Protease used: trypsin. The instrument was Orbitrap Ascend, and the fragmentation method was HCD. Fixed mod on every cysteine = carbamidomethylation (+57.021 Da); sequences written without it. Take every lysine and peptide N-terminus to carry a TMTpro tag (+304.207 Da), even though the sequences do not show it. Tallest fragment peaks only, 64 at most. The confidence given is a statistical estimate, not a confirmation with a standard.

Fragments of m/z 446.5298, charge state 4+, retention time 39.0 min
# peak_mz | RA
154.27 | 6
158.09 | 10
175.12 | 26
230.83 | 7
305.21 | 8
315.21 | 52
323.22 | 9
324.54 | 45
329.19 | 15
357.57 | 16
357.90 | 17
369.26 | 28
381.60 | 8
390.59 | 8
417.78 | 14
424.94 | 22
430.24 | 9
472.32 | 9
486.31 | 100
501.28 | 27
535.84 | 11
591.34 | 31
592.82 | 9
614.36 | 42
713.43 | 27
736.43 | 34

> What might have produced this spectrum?
KPHVVIATPGR (99%)

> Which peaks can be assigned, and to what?
486.31 b3^2 | 324.54 b3^3 | 614.36 y6 | 369.26 b1^2 | 501.28 y5 | 713.43 y7 | 175.12 y1 | 357.57 b4^3 | 329.19 y3 | 417.78 b2^2 | 535.84 b4^2 | 158.09 y1-17 | 430.24 y4 | 305.21 whole tag | 390.59 b5^3

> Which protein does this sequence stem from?
Probable ATP-dependent RNA helicase DDX49 (DDX49, Q9Y6V7, Homo sapiens), residues 120 to 130; the same sequence is also encoded elsewhere (other genes: 1).

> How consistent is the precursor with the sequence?
Calculated m/z: 446.5354; error: -12.6 ppm.